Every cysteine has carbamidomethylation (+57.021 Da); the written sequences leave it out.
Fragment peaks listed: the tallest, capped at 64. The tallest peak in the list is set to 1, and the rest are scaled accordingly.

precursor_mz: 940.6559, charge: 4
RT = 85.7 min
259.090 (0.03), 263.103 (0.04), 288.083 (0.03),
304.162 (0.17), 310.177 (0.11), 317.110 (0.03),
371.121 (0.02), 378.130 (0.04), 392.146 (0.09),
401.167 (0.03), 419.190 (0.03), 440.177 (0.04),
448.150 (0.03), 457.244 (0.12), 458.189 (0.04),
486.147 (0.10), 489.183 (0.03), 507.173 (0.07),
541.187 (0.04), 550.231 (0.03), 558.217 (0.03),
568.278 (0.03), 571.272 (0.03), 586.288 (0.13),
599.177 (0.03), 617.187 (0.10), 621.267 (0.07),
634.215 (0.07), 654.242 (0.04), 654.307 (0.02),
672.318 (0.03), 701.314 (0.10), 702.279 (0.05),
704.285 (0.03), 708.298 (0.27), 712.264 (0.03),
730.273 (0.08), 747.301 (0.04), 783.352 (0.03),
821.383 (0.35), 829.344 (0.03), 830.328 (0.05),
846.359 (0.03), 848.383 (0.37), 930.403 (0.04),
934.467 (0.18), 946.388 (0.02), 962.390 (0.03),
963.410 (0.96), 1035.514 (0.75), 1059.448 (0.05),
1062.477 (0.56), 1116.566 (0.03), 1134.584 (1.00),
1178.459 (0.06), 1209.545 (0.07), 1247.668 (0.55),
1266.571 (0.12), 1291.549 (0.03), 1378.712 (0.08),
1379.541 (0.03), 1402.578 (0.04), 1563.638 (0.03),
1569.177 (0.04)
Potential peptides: {"GLGDDLTEEEIDDMIRDTDTDGSGFVDFDEFYK": "strong, 90%"}
Modifications: none; Formula: C161H235N37O65S; Calculated monoisotopic mass: 3758.5941 Da; Mass error: +0.1 ppm; Intensity explained: 41%; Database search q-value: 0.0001; Neutral mass: 3758.594 Da
Peak annotations: 288.083: int(GDD), 310.177: y2+, 317.110: int(DGSG), 378.130: int(DFD), 392.146: int(FDE), 401.167: int(LGDD), 440.177: b5-H2O+, 457.244: y3+, 458.189: b5+, 489.183: int(TEEE), 507.173: int(DFDE), 568.278: y4-H2O+, 571.272: b6+, 586.288: y4+, 654.307: b7-H2O+, 672.318: b7+, 701.314: y5+, 783.352: b8-H2O+, 848.383: y6+, 930.403: b9+, 946.388: y7-NH3+, 963.410: y7+, 1059.448: b10+, 1062.477: y8+, 1209.545: y9+, 1266.571: y10+, 1402.578: b13+
Looks chimeric with: GESDNMIVTILSAMDER, charge 2, m/z 940.94; its peaks: 304.162: y2+, 419.190: y3+, 550.231: y4+, 621.267: y5+, 634.215: b6+, 708.298: y6+, 747.301: b7+, 821.383: y7+, 934.467: y8+, 1035.514: y9+, 1134.584: y10+, 1247.668: y11+, 1378.712: y12+

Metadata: Organism of origin: Schistosoma mansoni. The enzyme used for digestion was trypsin.